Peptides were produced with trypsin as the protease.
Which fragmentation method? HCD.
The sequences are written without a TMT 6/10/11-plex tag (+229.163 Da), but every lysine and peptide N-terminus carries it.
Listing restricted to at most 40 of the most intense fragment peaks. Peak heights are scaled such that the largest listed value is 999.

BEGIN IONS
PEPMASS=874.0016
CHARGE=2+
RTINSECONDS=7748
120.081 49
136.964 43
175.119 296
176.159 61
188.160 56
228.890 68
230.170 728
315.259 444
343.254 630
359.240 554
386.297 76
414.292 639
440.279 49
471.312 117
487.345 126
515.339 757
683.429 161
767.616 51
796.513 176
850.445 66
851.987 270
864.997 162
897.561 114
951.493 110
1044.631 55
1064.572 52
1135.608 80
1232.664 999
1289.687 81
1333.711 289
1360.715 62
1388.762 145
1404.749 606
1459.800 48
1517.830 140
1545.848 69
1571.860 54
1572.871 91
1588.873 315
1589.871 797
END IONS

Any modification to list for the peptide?
Negative.

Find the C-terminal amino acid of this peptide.
It is arginine (R).

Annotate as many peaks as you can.
175.119	y1+
359.240	y3+
850.445	y7+
951.493	y8+
1064.572	y9+
1135.608	y10+
1232.664	y11+
1333.711	y12+
1404.749	y13+
343.254	b1+
414.292	b2+
515.339	b3+
683.429	b5+
796.513	b6+
897.561	b7+
1044.631	b8+
1388.762	b11+
1459.800	b12+
1572.871	b13+
315.259	a1+
386.297	a2+
487.345	a3+
864.997	prec-H2O++
120.081	immonium F
230.170	tag ion

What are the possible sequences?
  IATPALTFTQDAIR [0.99]

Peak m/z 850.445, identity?
m/z 850.445 = y7+; the last 7 residues (FTQDAIR), charge 1+.

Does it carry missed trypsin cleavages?
Count: 0.